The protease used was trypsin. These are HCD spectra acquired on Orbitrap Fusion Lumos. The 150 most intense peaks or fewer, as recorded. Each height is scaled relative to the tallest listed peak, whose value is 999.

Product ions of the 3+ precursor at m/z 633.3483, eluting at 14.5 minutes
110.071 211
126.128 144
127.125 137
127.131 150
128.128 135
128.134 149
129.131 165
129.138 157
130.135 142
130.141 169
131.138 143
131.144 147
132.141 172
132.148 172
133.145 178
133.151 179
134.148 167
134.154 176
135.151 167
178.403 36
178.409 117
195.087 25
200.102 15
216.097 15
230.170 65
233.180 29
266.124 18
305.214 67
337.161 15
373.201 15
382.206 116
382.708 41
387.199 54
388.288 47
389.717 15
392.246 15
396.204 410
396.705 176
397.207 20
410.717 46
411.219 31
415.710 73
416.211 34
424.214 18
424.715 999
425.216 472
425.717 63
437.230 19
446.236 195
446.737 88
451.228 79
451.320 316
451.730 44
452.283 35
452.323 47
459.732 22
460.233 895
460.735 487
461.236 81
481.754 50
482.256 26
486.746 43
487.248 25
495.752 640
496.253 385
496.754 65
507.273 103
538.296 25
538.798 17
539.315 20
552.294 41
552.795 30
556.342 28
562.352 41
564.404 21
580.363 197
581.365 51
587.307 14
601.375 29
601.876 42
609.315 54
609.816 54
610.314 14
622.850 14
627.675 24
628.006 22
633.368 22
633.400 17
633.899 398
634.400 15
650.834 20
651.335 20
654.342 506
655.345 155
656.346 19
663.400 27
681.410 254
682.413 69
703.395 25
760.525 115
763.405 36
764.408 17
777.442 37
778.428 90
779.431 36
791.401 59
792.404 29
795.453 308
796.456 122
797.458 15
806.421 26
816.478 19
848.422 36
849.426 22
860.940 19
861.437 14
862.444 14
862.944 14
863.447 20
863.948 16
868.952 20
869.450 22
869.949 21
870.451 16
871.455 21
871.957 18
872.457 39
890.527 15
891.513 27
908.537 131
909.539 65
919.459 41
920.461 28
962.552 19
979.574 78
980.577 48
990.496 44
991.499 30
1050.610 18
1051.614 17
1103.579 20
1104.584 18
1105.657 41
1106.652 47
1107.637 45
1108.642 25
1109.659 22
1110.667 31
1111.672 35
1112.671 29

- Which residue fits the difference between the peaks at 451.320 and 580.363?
  The gap is 129.043, which matches glutamate (E), residue mass 129.043.

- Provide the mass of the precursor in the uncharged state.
  1897.023 Da, from (m/z − 1.00728) × 3.

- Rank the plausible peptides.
  1. [TMTpro]-FSDHGAALNTEK[TMTpro], probability 99%

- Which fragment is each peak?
  H immonium 110.071
reporter 126.128
reporter 127.125
reporter 127.131
reporter 128.128
reporter 128.134
reporter 129.131
reporter 129.138
reporter 130.135
reporter 130.141
reporter 131.138
reporter 131.144
reporter 132.141
reporter 132.148
reporter 133.145
reporter 133.151
reporter 134.148
reporter 134.154
reporter 135.151
int(HG) 195.087
int(GAA) 200.102
int(NT) 216.097
int(HGA) 266.124
intact tag 305.214
int(HGAA) 337.161
b4-H2O^2 387.199
y4-NH3^2 389.717
b4^2 396.204
b4^2 13C 396.705
b4^2 13C2 397.207
b5-H2O^2 415.710
b5-H2O^2 13C 416.211
b5^2 424.715
b5^2 13C 425.216
b5^2 13C2 425.717
b6-H2O^2 451.228
y1 451.320
b6-H2O^2 13C 451.730
b1 452.283
y1 13C 452.323
b6^2 460.233
b6^2 13C 460.735
b6^2 13C2 461.236
b7-H2O^2 486.746
b7-H2O^2 13C 487.248
b7^2 495.752
b7^2 13C 496.253
b7^2 13C2 496.754
b2 539.315
b8^2 552.294
b8^2 13C 552.795
y2-H2O 562.352
y2 580.363
y2 13C 581.365
b9^2 609.315
b9^2 13C 609.816
b9^2 13C2 610.314
y9^2 622.850
precursor-NH3^3 627.675
precursor-NH3^3 13C 628.006
b10-H2O^2 650.834
b10-H2O^2 13C 651.335
b3 654.342
b3 13C 655.345
b3 13C2 656.346
y3-H2O 663.400
y3 681.410
y3 13C 682.413
a4 763.405
a4 13C 764.408
y4-H2O 777.442
y4-NH3 778.428
y4-NH3 13C 779.431
b4 791.401
b4 13C 792.404
y4 795.453
y4 13C 796.456
y4 13C2 797.458
b5 848.422
b5 13C 849.426
y5-H2O 890.527
y5-NH3 891.513
y5 908.537
y5 13C 909.539
b6 919.459
b6 13C 920.461
y6-NH3 962.552
y6 979.574
y6 13C 980.577
b7 990.496
b7 13C 991.499
y7 1050.610
y7 13C 1051.614
b8 1103.579
b8 13C 1104.584
y8 1107.637
y8 13C 1108.642

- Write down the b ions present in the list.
  b1, b2, b3, b4, b5, b6, b7, b8 and b9.

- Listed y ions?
  y1, y2, y3, y4, y5, y6, y7, y8 and y9.

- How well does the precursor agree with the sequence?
  Calculation gives m/z 633.3470, hence an error of +2.1 ppm.